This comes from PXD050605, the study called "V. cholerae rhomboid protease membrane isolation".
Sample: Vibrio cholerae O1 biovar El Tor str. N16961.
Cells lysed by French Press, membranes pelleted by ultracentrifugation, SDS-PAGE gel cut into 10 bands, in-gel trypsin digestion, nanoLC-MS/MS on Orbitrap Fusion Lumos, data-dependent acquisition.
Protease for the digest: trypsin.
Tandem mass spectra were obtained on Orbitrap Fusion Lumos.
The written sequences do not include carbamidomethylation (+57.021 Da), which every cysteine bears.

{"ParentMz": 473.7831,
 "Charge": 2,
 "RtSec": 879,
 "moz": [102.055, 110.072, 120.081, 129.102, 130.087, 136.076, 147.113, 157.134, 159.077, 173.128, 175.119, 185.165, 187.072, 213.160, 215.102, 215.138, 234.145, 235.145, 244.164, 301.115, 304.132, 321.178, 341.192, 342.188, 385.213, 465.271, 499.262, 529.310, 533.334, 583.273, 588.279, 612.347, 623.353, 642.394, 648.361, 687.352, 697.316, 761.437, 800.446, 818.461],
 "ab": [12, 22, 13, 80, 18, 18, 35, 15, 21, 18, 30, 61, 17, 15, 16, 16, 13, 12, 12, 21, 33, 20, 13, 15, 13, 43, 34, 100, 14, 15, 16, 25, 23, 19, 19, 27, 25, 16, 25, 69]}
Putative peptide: KGIDVLSSK (confidence 0.99)
Formula: C41H75N11O14
Precursor error: +2.3 ppm
Matched intensity: 34%
Cleavages seen: 7 of 8
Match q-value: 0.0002
Organism: Vibrio cholerae
Stretches of unproven order: V5-L6
Fragment annotation: {"129.102": "y1-H2O", "130.087": "y1-NH3", "147.113": "y1", "234.145": "y2", "321.178": "y3", "465.271": "p-NH3++", "533.334": "y5", "648.361": "y6", "761.437": "y7", "800.446": "b8", "818.461": "y8"}